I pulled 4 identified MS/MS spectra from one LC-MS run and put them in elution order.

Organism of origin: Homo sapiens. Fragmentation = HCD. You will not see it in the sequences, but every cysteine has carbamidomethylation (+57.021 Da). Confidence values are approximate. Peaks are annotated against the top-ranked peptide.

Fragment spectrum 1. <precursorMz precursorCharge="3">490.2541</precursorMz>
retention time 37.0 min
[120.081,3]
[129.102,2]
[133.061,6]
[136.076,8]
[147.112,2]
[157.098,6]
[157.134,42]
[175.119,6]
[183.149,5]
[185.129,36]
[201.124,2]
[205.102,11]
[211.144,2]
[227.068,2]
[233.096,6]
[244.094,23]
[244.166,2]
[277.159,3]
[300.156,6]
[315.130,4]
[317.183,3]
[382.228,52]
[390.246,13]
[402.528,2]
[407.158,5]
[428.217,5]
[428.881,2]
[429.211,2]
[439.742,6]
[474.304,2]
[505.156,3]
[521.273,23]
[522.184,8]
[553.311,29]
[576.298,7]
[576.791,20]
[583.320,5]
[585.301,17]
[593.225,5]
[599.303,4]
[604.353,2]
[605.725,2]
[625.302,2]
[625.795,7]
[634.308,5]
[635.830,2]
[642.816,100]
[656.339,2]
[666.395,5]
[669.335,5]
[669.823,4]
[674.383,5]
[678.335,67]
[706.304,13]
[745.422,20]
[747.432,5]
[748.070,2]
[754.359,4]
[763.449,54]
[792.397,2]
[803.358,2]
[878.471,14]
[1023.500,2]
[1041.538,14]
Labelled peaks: 136.076 [Imm-Y], 157.134 [a2], 175.119 [y1], 183.149 [internal PL-CO], 185.129 [b2], 211.144 [internal PL], 244.094 [internal DQ], 277.159 [y4 2+], 300.156 [b3], 315.130 [internal ADQ], 382.228 [y6 2+], 390.246 [y3], 407.158 [internal DQY], 428.217 [b4], 428.881 [y10 3+], 439.742 [y7 2+], 521.273 [y8 2+], 522.184 [internal DQYD], 553.311 [y4], 576.298 [y9-H2O 2+], 576.791 [y9-NH3 2+], 585.301 [y9 2+], 634.308 [y10-NH3 2+], 642.816 [y10 2+], 666.395 [y5], 669.335 [y11-H2O 2+], 669.823 [y11-NH3 2+], 678.335 [y11 2+], 706.304 [b6], 763.449 [y6], 803.358 [b7], 878.471 [y7], 1041.538 [y8]
Interpretation: LADQYDPLYSKR 99%
Precursor error: +3.2 ppm | Protein's organism: Homo sapiens

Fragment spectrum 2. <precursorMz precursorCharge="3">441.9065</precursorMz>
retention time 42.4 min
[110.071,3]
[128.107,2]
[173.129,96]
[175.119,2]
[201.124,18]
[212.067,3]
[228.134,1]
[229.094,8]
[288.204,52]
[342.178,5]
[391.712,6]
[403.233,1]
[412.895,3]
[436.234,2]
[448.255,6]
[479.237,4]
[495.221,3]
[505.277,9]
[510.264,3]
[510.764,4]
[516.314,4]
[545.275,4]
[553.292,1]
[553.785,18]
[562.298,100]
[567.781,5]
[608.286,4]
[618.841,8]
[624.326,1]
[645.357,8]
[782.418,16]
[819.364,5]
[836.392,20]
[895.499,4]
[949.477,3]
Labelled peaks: 110.071 [Imm-H], 173.129 [a2], 175.119 [y1], 201.124 [b2], 228.134 [internal LN], 229.094 [internal NN], 288.204 [y2], 342.178 [internal LNN], 391.712 [y6 2+], 403.233 [y3], 412.895 [y10 3+], 436.234 [prec-NH3 3+], 448.255 [y7 2+], 479.237 [internal NNLH], 495.221 [internal HELD], 505.277 [y8 2+], 516.314 [y4], 553.292 [y9-H2O 2+], 553.785 [y9-NH3 2+], 562.298 [y9 2+], 618.841 [y10 2+], 645.357 [y5], 782.418 [y6], 895.499 [y7]
Interpretation: SLNNLHELDLR 99%
Precursor error: +2.6 ppm | Protein's organism: Homo sapiens

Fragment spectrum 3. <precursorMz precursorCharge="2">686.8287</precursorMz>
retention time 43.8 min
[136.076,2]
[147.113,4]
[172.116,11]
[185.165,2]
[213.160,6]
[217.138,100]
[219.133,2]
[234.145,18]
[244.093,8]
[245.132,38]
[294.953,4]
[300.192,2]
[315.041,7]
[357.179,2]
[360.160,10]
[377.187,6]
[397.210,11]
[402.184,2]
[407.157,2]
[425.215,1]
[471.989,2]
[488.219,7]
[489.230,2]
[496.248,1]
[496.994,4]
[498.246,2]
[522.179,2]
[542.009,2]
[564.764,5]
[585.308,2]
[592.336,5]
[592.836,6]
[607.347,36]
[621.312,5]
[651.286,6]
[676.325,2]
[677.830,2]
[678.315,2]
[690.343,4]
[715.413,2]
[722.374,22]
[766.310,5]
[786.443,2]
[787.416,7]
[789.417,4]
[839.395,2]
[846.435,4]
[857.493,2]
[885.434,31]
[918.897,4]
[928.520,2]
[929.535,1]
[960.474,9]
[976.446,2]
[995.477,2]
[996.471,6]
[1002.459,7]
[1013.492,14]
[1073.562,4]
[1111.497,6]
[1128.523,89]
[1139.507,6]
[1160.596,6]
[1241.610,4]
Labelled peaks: 136.076 [Imm-Y], 147.113 [y1], 217.138 [a2], 234.145 [y2], 244.093 [internal DQ], 245.132 [b2], 357.179 [internal IDQ], 360.160 [b3], 397.210 [y3], 407.157 [internal DQY], 488.219 [b4], 498.246 [y8-H2O 2+], 564.764 [y9 2+], 607.347 [y5], 621.312 [y10 2+], 651.286 [b5], 678.315 [prec-NH3 2+], 722.374 [y6], 766.310 [b6], 885.434 [y7], 976.446 [b8], 995.477 [y8-H2O], 996.471 [y8-NH3], 1013.492 [y8], 1111.497 [y9-NH3], 1128.523 [y9], 1139.507 [b9], 1241.610 [y10]
Interpretation: MIDQYDPLYSK 99%
Precursor error: +3.5 ppm | Protein's organism: Homo sapiens

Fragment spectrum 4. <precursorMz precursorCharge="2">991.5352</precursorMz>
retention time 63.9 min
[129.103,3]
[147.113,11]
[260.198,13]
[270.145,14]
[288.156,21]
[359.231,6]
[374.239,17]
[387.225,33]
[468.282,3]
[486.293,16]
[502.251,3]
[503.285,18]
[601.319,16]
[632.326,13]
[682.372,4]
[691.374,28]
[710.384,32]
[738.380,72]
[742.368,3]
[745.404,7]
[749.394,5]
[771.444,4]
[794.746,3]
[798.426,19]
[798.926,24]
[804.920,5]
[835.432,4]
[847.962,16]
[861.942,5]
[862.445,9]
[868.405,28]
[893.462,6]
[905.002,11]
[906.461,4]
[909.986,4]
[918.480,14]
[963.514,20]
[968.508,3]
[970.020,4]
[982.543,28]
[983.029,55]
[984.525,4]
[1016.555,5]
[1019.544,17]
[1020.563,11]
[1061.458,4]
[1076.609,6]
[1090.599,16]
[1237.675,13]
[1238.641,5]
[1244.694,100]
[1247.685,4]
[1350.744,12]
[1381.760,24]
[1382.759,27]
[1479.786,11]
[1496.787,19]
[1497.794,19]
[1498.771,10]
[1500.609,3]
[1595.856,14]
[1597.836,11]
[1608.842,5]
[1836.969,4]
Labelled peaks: 129.103 [y1-H2O], 147.113 [y1], 260.198 [y2], 270.145 [b3-H2O], 288.156 [b3], 359.231 [a4], 374.239 [y3], 387.225 [b4], 468.282 [b5-H2O], 486.293 [b5], 503.285 [y4], 601.319 [b6], 632.326 [y5], 682.372 [y12-H2O 2+], 691.374 [y12 2+], 710.384 [a7], 738.380 [b7], 745.404 [y6], 798.426 [y14 2+], 798.926 [y14 2+ M+1], 804.920 [b15 2+], 835.432 [b8], 847.962 [y15 2+], 861.942 [b16 2+], 862.445 [b16 2+ M+1], 906.461 [b9], 918.480 [b17 2+], 963.514 [y8], 982.543 [prec-H2O 2+], 983.029 [prec-NH3 2+], 1019.544 [b10], 1076.609 [y9], 1090.599 [b11], 1237.675 [b12], 1244.694 [y11], 1350.744 [b13], 1381.760 [y12], 1382.759 [y12 M+1], 1479.786 [b14], 1496.787 [y13], 1497.794 [y13 M+1], 1595.856 [y14], 1608.842 [b15]
Interpretation: SSLVVDHPALAFLEENLK 99%
Precursor error: +1.9 ppm | Protein's organism: Homo sapiens